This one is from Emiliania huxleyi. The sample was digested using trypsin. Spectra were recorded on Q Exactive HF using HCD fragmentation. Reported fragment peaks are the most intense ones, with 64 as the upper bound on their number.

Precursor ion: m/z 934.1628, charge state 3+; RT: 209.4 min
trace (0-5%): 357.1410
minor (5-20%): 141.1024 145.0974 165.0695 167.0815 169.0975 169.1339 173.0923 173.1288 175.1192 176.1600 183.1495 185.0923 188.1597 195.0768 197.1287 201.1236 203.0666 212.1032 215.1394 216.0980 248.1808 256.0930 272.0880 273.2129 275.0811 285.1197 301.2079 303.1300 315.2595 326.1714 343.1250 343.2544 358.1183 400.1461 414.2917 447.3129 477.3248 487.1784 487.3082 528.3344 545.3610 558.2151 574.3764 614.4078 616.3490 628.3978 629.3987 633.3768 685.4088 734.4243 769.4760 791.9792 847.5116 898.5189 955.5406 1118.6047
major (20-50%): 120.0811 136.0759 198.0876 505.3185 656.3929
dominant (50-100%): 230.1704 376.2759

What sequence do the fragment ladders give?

The neutral mass is 2799.467 Da for the 3+ precursor at m/z 934.1628.

The y series goes from the C-terminus, and its starting value is water plus a proton (19.018):
y1 376.2759: +357.2581 = K(+229.16)
y2 505.3185: +129.0426 = E
y3 633.3768: +128.0583 = Q
y4 734.4243: +101.0475 = T
y5 847.5116: +113.0873 = L/I
Beyond the last y ion, up to the whole peptide (MH+): 1952.96 = an unresolved gap

b series, N-terminal residue first, counted from a proton (1.007):
b1 343.2544: +342.2471 = L/I with the terminal +229.16
b2 414.2917: +71.0373 = A
b3 528.3344: +114.0427 = N
b4 656.3929: +128.0585 = Q
b5 769.4760: +113.0831 = L/I
b6 898.5189: +129.0429 = E
b7 955.5406: +57.0217 = G
b8 1118.6047: +163.0641 = Y

From b 1118.6047, y 847.5116 and the neutral mass: 835.36 = an unresolved gap

From these steps alone: [TMT6plex]-LANQLEGY<835.36>LTQEK[TMT6plex]. Mass does not tell L from I, so L stands for either.

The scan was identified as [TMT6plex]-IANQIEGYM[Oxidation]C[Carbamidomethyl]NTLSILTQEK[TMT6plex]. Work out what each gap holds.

835.36 = M[Oxidation]C[Carbamidomethyl]NTLSI (calculated 835.357)
Total: 2799.455 Da calculated, 2799.467 Da from the precursor.

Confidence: almost certain, 99%
Fragment matches: 136.08 (imm. Y) | 173.13 (internal LS-CO) | 197.13 (internal TL-H2O) | 198.09 (internal NT-H2O) | 201.12 (internal LS) | 215.14 (internal TL) | 216.10 (internal NT) | 230.17 (tag ion) | 275.08 (internal C[Carbamidomethyl]N) | 315.26 (a1) | 343.25 (b1) | 376.28 (y1) | 414.29 (b2) | 487.31 (y2-H2O) | 505.32 (y2) | 528.33 (b3) | 616.35 (y3-NH3) | 628.40 (a4) | 633.38 (y3) | 656.39 (b4) | 734.42 (y4) | 769.48 (b5) | 847.51 (y5) | 898.52 (b6) | 955.54 (b7) | 1118.60 (b8)